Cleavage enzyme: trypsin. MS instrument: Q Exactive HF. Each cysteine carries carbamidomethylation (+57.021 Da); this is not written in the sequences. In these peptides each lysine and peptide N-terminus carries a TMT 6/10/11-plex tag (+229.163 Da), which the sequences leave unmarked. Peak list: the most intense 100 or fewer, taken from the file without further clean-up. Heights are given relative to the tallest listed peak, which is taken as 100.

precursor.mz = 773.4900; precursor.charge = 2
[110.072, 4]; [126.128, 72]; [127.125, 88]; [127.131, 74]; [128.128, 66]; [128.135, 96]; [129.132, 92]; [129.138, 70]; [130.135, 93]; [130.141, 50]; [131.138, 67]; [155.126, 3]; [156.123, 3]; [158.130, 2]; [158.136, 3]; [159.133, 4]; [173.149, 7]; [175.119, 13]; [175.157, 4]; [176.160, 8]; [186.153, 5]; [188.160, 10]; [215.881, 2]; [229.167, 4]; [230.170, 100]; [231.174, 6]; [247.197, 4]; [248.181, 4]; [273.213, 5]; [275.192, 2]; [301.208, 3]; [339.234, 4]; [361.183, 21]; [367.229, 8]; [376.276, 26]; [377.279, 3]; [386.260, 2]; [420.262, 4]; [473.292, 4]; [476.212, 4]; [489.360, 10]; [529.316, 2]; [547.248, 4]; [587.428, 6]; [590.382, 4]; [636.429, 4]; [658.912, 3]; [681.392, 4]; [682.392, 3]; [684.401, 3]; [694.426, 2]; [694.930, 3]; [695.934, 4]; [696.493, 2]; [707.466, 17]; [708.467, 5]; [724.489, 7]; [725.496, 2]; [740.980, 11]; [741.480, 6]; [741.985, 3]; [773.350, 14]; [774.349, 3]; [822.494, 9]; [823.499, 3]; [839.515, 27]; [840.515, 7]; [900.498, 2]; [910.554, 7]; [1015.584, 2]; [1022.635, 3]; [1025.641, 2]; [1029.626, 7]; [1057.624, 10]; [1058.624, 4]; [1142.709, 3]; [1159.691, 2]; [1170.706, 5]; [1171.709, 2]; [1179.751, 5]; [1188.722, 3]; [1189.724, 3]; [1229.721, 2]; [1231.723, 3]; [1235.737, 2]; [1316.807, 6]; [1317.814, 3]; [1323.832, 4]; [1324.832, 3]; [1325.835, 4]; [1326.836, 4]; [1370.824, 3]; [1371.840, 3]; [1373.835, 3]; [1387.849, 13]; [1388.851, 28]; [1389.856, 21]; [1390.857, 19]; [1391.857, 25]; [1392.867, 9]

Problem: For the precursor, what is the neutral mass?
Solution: 1544.965 Da. Working: subtract the proton mass 1.00728 from the m/z, then multiply by 2.

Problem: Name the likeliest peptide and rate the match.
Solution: HKDAFLK
Reliability: 99%

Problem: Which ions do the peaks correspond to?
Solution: imm H = 110.072; reporter = 126.128; reporter = 127.125; reporter = 127.131; reporter = 128.128; reporter = 128.135; reporter = 129.132; reporter = 129.138; reporter = 130.135; reporter = 130.141; reporter = 131.138; cleaved tag = 230.170; cleaved tag M+1 = 231.174; a1 = 339.234; b1 = 367.229; y1 = 376.276; y1 M+1 = 377.279; y2 = 489.360; b5 2+ = 529.316; y6 2+ = 590.382; y3 = 636.429; a2 = 696.493; y4 = 707.466; y4 M+1 = 708.467; b2 = 724.489; b2 M+1 = 725.496; y5 = 822.494; y5 M+1 = 823.499; b3 = 839.515; b3 M+1 = 840.515; b4 = 910.554; a5 = 1029.626; b5 = 1057.624; b5 M+1 = 1058.624; a6 = 1142.709; b6 = 1170.706; b6 M+1 = 1171.709; y6 = 1179.751

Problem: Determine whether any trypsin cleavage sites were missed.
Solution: 1 found, after K2.

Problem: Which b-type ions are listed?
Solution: b1, b2, b3, b4, b5 and b6.

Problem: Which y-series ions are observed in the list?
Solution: y1, y2, y3, y4, y5 and y6.